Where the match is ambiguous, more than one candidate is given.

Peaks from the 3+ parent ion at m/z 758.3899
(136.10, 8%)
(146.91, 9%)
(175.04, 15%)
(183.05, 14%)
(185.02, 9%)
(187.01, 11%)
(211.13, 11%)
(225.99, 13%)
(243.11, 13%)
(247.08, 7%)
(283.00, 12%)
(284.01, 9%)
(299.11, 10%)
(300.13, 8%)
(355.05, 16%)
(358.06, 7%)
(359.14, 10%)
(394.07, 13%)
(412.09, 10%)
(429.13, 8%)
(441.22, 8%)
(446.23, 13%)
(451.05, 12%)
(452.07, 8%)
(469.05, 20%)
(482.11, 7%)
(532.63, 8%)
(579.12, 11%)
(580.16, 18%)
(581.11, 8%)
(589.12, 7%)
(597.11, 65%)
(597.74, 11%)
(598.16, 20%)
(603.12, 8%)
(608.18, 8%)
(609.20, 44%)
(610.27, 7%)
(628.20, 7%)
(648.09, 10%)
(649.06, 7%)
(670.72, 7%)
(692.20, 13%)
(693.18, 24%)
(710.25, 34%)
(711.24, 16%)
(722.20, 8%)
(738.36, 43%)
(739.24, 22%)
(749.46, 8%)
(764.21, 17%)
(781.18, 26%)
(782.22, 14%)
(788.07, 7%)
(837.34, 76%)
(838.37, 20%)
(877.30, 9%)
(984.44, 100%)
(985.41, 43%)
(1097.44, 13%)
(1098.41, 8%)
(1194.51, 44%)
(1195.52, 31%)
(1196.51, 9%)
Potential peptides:
  [-17.0265]-QGGENQIAIANPLFVEYSALR	near certain
Mods: cyclisation to pyroglutamate on the N-terminus; Explained intensity: 72%; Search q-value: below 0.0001; Protein: Phenylalanine--tRNA ligase beta subunit (pheT, Q113M0); Position in protein: 545-565; Species: Trichodesmium erythraeum; Stretches of unproven order: Q1-G3, I9-N11, A19-L20
Assigned peaks: 175.04 is y1, 359.14 is y3, 446.23 is y4, 609.20 is y5, 738.36 is y6, 837.34 is y7, 984.44 is y8, 1097.44 is y9, 1194.51 is y10, 597.74 is y10²⁺, 225.99 is b3, 355.05 is b4, 469.05 is b5, 597.11 is b6, 710.25 is b7, 781.18 is b8, 429.13 is y4-NH3, 451.05 is b5-H2O, 579.12 is b6-H2O, 692.20 is b7-H2O, 693.18 is b7-NH3, 764.21 is b8-NH3, 877.30 is b9-NH3, 136.10 is imm(Y), 610.27 is y5+i, 711.24 is b7+i, 739.24 is y6+i, 782.22 is b8+i, 838.37 is y7+i, 985.41 is y8+i, 1098.41 is y9+i, 1195.52 is y10+i

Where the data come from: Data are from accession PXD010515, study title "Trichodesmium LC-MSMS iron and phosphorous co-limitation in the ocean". Sample source (organism): Trichodesmium erythraeum IMS101. Conditions of this sample: strain: IMS101. For digestion, trypsin was used. The mass spectrometer used for acquisition was Orbitrap Fusion. Low-resolution MS/MS; allow 0.5 m/z on fragment masses.